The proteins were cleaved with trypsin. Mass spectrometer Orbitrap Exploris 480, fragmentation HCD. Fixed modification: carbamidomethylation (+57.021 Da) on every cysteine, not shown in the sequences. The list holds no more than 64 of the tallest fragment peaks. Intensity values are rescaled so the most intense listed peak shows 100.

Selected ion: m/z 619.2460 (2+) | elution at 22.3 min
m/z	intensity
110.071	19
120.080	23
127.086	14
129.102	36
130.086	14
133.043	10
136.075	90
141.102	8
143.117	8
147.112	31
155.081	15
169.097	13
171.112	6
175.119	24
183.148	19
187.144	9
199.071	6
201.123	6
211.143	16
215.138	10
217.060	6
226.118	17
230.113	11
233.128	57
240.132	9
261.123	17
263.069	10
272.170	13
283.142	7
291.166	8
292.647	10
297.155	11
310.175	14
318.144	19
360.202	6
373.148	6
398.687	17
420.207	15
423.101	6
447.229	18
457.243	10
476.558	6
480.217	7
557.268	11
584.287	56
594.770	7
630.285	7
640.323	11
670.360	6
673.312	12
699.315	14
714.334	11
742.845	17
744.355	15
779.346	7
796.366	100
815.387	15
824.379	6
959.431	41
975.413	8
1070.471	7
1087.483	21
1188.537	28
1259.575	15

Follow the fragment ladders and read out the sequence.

With a charge of 2+, the precursor at m/z 619.2460 amounts to 1236.477 Da as a neutral molecule.

Start at 19.018 (water plus a proton) and follow the y series from the C-terminus:
y1 147.112: +128.094 = K
y2 310.175: +163.063 = Y
y3 457.243: +147.068 = F
y5 673.312: +216.069 = possibly D + T, or E + S
y6 744.355: +71.043 = A
y7 815.387: +71.032 = A
y8 975.413: +160.026 = C(+57.02)
What is left from the last y ion to MH+: 262.07 = possibly D + M(+15.99), or M + M

b-ion ladder, read starting at the N-terminus, from a single proton (1.007):
b2 263.069: +262.062 = possibly D + M(+15.99), or M + M
b3 423.101: +160.032 = C(+57.02)

Reading, N- to C-terminus: [262.062]CAA[216.069]FYK (unresolved stretches are given as masses).

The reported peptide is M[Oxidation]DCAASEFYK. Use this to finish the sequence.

M[Oxidation]D weighs 262.062, for the gap of 262.062.
SE weighs 216.075, for the gap of 216.069.
The peptide's calculated mass is 1236.479 Da.

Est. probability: 99%
Fragment ions:
m/z 147.112: y1
m/z 310.175: y2
m/z 457.243: y3
m/z 673.312: y5
m/z 744.355: y6
m/z 815.387: y7
m/z 975.413: y8
m/z 263.069: b2
m/z 423.101: b3
m/z 129.102: y1-18
m/z 130.086: y1-17
m/z 199.071: b2-64
m/z 230.113: int. AAS
m/z 120.080: imm(F)
m/z 133.043: imm(C(cam))
m/z 136.075: imm(Y)